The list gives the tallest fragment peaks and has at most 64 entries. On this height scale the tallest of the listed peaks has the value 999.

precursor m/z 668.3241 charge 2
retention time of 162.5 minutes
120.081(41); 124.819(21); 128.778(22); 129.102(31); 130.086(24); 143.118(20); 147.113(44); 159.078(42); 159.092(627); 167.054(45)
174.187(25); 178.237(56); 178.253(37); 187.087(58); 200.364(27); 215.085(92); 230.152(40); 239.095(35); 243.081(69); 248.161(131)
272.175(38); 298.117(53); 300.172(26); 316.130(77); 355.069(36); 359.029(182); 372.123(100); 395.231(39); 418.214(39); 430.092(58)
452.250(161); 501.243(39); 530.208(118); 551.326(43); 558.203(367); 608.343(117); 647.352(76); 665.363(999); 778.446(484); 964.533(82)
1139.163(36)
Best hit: C[Pyro-carbamidomethyl]VEWLGGVGFTK
Certainty: favoured
Precursor neutral mass: 1334.634 Da
Ions assigned: 147.113 [y1], 248.161 [y2], 395.231 [y3], 452.250 [y4], 551.326 [y5], 608.343 [y6], 665.363 [y7], 778.446 [y8], 964.533 [y9], 243.081 [b2], 372.123 [b3], 558.203 [b4], 129.102 [y1-H2O], 130.086 [y1-NH3], 230.152 [y2-H2O], 647.352 [y7-H2O], 215.085 [a2], 530.208 [a4], 272.175 [internal-WL-CO], 298.117 [internal-EW-H2O], 300.172 [internal-WL], 316.130 [internal-EW], 120.081 [imm F], 159.092 [imm W]

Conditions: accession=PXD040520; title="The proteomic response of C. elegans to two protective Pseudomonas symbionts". Derived from Caenorhabditis elegans. Experimental condition: material: whole body; genotype: wild type; treatment: Escherichia coli OP50 (control); time: 12 h post L4 (young adult); medium: peptone-free medium plates. Proteolysis was carried out with trypsin. Acquisition: HCD on Orbitrap Fusion Lumos.